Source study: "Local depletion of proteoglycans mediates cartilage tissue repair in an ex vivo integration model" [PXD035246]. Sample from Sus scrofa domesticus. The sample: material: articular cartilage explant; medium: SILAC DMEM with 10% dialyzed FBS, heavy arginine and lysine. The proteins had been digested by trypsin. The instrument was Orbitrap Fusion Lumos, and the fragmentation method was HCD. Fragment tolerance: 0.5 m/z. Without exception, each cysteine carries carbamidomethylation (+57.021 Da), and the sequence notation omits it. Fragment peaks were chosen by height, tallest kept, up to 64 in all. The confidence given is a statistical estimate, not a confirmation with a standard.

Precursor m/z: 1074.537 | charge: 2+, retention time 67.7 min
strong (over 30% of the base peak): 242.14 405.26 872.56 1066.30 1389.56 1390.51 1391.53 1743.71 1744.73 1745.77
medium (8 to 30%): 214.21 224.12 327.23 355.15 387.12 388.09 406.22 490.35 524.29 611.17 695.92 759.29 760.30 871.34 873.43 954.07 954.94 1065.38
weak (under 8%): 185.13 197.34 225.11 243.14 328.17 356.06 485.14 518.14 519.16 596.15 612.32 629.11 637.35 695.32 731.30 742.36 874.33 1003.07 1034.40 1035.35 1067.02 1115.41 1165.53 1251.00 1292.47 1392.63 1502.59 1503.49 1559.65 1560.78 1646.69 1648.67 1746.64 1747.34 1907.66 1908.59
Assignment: QLYPSGLPEEYSFLTTFR, probability 0.99
Modified residues: none; Chemical formula: C101H146N22O30; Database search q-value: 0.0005; Observed mass: 2147.059 Da
Fragment ions:
214.21 a2
224.12 b2-H2O
242.14 b2
387.12 b3-H2O
388.09 b3-NH3
405.26 b3
406.22 b3+i
485.14 b4-NH3
524.29 y4
629.11 b6-NH3
637.35 y5
695.32 y11^2
731.30 a7
742.36 b7-NH3
759.29 b7
871.34 y7
872.56 y15^2
954.07 y16^2
1034.40 y8
1035.35 y8+i
1065.38 prec-H2O^2
1066.30 prec-NH3^2
1292.47 y10
1389.56 y11
1502.59 y12
1503.49 y12+i
1559.65 y13
1560.78 y13+i
1646.69 y14
1743.71 y15